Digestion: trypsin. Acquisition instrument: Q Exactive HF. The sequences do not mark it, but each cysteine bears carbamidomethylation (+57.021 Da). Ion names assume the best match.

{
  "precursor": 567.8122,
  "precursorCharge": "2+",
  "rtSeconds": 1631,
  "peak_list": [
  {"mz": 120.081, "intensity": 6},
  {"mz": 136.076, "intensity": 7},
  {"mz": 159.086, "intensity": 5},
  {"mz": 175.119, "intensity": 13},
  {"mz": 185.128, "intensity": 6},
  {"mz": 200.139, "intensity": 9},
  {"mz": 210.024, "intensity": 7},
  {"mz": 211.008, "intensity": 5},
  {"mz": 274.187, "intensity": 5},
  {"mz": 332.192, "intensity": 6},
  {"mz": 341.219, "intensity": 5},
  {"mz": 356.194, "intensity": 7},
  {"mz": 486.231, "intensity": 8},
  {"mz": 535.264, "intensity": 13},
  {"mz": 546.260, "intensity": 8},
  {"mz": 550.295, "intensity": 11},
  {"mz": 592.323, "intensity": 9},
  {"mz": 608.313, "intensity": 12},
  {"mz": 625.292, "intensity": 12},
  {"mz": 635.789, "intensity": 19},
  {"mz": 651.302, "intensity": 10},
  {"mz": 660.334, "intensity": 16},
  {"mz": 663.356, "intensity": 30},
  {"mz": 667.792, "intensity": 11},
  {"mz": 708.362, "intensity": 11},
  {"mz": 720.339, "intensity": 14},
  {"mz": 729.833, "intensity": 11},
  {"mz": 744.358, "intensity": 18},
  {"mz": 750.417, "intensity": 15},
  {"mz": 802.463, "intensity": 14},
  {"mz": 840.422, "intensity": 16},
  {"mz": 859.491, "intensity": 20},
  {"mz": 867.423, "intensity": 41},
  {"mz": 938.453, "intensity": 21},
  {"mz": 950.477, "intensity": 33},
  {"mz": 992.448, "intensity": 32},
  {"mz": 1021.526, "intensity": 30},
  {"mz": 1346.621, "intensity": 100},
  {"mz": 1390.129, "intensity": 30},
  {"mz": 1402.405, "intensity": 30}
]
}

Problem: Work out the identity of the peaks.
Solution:
- y9, 950.477
- y10, 1021.526
- y7, 750.417
- y5, 550.295
- y2-H2O, 200.139
- b2, 185.128
- y3, 332.192
- immonium F, 120.081

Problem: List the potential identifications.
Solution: LAAESLAFNAK - very high, 99%

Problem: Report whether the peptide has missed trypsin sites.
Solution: No, none.

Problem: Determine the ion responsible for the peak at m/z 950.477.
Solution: The ion y9 accounts for m/z 950.477: the last 9 residues (AESLAFNAK), charge 1+.

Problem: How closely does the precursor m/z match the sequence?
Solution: m/z (calc) = 567.8113; error = +1.6 ppm.